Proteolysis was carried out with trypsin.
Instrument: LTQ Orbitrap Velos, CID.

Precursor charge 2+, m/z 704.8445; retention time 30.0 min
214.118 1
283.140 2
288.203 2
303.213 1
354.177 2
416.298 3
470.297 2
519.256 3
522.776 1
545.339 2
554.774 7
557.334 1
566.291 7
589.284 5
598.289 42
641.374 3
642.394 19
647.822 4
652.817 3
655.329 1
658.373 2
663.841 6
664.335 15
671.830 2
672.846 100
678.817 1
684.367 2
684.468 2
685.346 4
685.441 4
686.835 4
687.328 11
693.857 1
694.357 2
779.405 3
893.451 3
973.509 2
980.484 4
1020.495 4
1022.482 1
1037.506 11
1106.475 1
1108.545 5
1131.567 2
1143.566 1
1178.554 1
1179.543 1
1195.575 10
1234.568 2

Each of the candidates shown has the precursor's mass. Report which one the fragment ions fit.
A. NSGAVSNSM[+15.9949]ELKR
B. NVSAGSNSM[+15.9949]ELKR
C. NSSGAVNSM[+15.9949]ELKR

B, that is, NVSAGSNSM[+15.9949]ELKR. How many b and y ions does each candidate match? 9 for A, 16 for B and 8 for C.

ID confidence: high
Marked peaks: 214.118 [b2], 283.140 [b3-H2O], 303.213 [y2], 354.177 [b4-H2O], 416.298 [y3], 519.256 [y9(2+)], 522.776 [y10-CH4SO(2+)], 545.339 [y4], 554.774 [y10(2+)], 566.291 [y11-CH4SO(2+)], 589.284 [y11-H2O(2+)], 598.289 [y11(2+)], 647.822 [y12(2+)], 672.846 [precursor-CH4SO(2+)], 779.405 [y6], 893.451 [y7], 973.509 [y9-CH4SO], 980.484 [y8], 1037.506 [y9], 1106.475 [b11], 1108.545 [y10], 1131.567 [y11-CH4SO], 1178.554 [y11-NH3], 1195.575 [y11], 1234.568 [b12]